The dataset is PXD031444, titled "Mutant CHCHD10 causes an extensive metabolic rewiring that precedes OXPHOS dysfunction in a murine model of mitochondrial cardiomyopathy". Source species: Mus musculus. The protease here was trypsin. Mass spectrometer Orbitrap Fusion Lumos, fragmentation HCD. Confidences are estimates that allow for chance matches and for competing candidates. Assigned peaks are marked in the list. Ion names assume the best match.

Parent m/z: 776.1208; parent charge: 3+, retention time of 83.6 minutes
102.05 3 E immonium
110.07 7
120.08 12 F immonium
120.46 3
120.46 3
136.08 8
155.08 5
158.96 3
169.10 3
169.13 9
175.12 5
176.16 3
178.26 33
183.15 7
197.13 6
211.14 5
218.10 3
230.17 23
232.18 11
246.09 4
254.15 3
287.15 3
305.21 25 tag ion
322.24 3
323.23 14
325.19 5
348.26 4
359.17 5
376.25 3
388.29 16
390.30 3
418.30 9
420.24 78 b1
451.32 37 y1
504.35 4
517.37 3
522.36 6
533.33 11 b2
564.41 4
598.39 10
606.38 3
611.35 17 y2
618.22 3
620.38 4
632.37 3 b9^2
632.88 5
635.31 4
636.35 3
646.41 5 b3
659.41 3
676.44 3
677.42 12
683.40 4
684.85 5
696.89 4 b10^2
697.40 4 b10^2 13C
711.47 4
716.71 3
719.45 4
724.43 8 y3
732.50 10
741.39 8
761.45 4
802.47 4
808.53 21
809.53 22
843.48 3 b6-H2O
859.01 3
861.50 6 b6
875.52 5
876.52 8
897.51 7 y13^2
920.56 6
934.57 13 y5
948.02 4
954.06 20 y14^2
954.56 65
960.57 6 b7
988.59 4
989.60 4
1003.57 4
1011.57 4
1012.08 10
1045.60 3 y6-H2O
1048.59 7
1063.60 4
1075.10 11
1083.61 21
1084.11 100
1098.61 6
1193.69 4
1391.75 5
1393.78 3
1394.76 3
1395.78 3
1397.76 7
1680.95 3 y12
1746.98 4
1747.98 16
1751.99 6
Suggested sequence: [TMTpro]-N[Deamidated]ILGGTVFREPIIC[Carbamidomethyl]K[TMTpro]
Confidence in the match: 0.99
Modifications: a TMTpro tag on the N-terminus, deamidation on N1, carbamidomethylation on C14 and a TMTpro tag on K15
Molecular formula: C93[13C]14H178N22[15N]4O28S
Monoisotopic mass: 2325.3376 Da
Error: +1.3 ppm
Share of listed intensity explained: 28%
From protein: Isocitrate dehydrogenase [NADP], mitochondrial (Idh2, P54071)
Organism: Mus musculus
Neutral mass: 2325.341 Da
Order taken from the database: G4-T6, F8-R9, P11-I12